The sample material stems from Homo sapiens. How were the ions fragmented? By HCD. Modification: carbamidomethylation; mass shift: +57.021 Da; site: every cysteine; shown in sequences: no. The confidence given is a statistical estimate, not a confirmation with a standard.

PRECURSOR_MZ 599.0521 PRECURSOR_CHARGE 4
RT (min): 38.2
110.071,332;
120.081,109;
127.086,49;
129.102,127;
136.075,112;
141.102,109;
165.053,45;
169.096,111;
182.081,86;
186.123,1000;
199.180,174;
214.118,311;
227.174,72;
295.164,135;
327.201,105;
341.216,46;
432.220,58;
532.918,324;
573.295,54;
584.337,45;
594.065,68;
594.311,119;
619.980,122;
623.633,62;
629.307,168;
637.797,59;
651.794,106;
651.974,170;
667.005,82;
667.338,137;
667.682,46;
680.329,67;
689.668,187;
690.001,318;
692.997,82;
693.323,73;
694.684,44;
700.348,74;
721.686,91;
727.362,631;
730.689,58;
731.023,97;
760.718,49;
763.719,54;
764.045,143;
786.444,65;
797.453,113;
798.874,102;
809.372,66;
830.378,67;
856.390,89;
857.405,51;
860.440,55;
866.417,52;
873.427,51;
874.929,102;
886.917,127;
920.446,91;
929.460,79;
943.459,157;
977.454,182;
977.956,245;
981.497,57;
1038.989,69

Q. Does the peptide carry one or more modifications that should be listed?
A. No modifications to list.

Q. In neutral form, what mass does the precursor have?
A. Evaluating 4 × (m/z − 1.00728) gives 2392.179 Da.

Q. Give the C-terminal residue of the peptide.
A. Y, tyrosine.

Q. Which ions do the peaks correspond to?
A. 182.08 is y1, 295.16 is y2, 432.22 is y3, 809.37 is y6, 798.87 is y12^2, 532.92 is y12^3, 856.39 is y13^2, 977.45 is y15^2, 651.97 is y15^3, 689.67 is y16^3, 727.36 is y17^3, 214.12 is b2, 327.20 is b3, 797.45 is b7, 981.50 is b16^2, 700.35 is b17^3, 186.12 is a2, 199.18 is int LI-28, 227.17 is int LI, 341.22 is int LIN, 110.07 is immonium H, 120.08 is immonium F, 136.08 is immonium Y, 690.00 is y16^3 13C, 977.96 is y15^2 13C

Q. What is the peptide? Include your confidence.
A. NVLINKDIRCKDDEFTHLY, 99%

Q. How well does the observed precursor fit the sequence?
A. The error is -2.2 ppm relative to the theoretical m/z of 599.0534.

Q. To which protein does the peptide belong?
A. Calreticulin (CALR, P27797), residues 154 to 172.